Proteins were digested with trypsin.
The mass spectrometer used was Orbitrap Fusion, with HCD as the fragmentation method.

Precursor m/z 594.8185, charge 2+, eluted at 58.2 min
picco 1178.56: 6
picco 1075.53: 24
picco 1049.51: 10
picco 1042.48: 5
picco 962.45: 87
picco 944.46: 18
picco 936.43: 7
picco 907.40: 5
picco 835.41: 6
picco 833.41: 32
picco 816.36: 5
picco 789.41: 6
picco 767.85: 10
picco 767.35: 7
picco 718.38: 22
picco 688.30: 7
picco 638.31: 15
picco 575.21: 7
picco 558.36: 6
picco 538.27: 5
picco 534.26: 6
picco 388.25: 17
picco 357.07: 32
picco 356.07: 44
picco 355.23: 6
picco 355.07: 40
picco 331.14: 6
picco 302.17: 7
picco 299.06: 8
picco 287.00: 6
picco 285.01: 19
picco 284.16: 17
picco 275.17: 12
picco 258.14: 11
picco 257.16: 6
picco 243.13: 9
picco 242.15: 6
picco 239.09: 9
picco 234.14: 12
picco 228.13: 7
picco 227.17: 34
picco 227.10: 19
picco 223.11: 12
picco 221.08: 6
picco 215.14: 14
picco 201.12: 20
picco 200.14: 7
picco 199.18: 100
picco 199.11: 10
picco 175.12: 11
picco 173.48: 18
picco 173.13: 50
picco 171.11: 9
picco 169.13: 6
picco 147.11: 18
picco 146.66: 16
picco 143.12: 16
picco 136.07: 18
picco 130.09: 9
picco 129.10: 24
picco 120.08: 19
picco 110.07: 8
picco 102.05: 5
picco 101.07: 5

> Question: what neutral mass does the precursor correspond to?
That works out to 1187.622 Da: (m/z − 1.00728) × 2.

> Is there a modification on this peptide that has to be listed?
Yes. Modification(s): carbamidomethylation on C5.

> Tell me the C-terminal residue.
Lysine, i.e. K.

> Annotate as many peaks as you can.
147.11 = y1 +K, 275.17 = y2 +Q, 388.25 = y3 +L, 558.36 = y5 +GL, 718.38 = y6 +C(+57.02), 833.41 = y7 +D, 962.45 = y8 +E, 1075.53 = y9 +L, 538.27 = y9(2+), 227.17 = b2 +LL, 688.30 = b6, 129.10 = y1-18, 130.09 = y1-17, 257.16 = y2-18, 258.14 = y2-17, 199.18 = a2, 331.14 = internal C(+57.02)GL, 355.23 = internal LLQ, 101.07 = Q immonium, 102.05 = E immonium

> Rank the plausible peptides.
#1 LLEDC(+57.02)GLLQK (99%)